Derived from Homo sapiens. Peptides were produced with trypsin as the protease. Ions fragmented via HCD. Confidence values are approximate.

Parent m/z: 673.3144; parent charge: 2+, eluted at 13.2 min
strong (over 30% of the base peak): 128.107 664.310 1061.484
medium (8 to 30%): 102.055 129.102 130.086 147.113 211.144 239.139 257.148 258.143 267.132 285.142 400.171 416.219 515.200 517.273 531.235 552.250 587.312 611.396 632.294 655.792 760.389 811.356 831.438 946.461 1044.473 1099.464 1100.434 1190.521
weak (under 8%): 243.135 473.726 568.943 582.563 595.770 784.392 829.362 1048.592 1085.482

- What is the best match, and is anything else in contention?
  (+42.01)-LEDDAKDNQQK, probability 0.99

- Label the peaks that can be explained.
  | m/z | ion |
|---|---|
| 147.113 | y1 |
| 517.273 | y4 |
| 632.294 | y5 |
| 760.389 | y6 |
| 831.438 | y7 |
| 416.219 | y7++ |
| 946.461 | y8 |
| 473.726 | y8++ |
| 1061.484 | y9 |
| 1190.521 | y10 |
| 595.770 | y10++ |
| 285.142 | b2 |
| 400.171 | b3 |
| 515.200 | b4 |
| 829.362 | b7 |
| 129.102 | y1-H2O |
| 130.086 | y1-NH3 |
| 258.143 | y2-NH3 |
| 1044.473 | y9-NH3 |
| 267.132 | b2-H2O |
| 811.356 | b7-H2O |
| 128.107 | a1 |
| 257.148 | a2 |
| 664.310 | p-H2O++ |
| 102.055 | immonium E |

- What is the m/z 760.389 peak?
  m/z 760.389 is y6: the last 6 residues (KDNQQK), charge 1+.

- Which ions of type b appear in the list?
  b2, b3, b4 and b7.

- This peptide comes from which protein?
  Cytoplasmic dynein 1 heavy chain 1 (DYNC1H1, Q14204), residues 3419 to 3429.

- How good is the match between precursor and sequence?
  The calculated m/z equals 673.3151; accordingly, the error equals -1.1 ppm.